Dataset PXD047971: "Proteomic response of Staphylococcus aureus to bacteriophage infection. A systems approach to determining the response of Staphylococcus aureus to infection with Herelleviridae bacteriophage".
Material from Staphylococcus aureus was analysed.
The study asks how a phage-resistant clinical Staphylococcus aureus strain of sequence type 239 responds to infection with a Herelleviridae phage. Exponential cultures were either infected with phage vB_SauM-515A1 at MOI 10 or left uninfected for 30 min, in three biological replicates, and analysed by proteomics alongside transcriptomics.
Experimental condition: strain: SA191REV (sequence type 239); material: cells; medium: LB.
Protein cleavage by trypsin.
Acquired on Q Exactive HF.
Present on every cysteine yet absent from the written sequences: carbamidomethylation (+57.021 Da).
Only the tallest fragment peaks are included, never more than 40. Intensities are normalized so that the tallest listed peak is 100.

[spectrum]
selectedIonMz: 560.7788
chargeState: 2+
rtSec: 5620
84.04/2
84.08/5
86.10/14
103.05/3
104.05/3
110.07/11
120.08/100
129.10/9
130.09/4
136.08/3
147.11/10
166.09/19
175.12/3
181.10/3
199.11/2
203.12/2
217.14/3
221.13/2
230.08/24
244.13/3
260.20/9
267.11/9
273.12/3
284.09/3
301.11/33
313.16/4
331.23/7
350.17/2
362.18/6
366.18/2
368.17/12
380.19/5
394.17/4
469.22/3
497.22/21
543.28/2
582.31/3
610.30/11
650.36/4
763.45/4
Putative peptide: MVHELPTFF
Reliability: 0.98
Competing matches: none in contention
Mods: none; Chemical formula: C54H77N11O13S; Calculated monoisotopic mass: 1119.5423 Da; Backbone bonds with an ion: 5 of 8; Termini: one end was not made by the enzyme; Stretches of unproven order: M1-H3, P6-T7
Annotation:
166.09	y1
313.16	y2
368.17	b3
497.22	b4
610.30	b5
350.17	b3-H2O
203.12	a2
469.22	a4
582.31	a5
181.10	PT-H2O internal
199.11	PT internal
267.11	HE internal
362.18	HEL-H2O internal
366.18	VHE internal
380.19	HEL internal
84.04	imm E-H2O
86.10	imm L/I
104.05	imm M
110.07	imm H
120.08	imm F